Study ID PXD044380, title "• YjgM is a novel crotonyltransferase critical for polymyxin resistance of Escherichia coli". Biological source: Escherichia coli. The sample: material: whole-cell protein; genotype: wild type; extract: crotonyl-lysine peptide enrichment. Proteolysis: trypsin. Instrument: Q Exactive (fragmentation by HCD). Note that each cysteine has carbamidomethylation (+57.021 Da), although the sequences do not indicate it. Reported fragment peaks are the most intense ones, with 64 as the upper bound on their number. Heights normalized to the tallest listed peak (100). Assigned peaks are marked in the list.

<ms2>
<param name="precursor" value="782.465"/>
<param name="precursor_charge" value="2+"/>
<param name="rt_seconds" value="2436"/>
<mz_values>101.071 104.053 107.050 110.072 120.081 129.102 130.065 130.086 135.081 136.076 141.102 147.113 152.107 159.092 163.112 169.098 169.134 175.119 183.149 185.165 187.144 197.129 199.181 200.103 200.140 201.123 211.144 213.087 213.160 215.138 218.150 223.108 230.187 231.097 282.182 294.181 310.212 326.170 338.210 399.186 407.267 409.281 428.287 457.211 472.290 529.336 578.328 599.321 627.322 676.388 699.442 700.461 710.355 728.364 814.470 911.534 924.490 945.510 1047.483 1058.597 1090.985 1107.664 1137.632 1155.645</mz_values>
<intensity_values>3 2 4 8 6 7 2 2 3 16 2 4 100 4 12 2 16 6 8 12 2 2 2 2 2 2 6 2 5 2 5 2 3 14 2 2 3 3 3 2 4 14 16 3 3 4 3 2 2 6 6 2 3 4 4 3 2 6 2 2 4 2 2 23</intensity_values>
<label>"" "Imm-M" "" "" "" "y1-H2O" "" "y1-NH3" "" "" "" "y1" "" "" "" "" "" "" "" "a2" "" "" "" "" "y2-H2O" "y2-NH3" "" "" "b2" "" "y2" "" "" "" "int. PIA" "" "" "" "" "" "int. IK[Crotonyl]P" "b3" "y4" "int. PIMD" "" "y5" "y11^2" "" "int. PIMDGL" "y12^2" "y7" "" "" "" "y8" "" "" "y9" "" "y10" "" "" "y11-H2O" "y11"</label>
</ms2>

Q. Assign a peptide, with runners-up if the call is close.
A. VIK[Crotonyl]PIMDGLTPIAK (very strong)

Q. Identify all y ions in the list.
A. y1, y2, y4, y5, y7, y8, y9, y10, y11 and y12.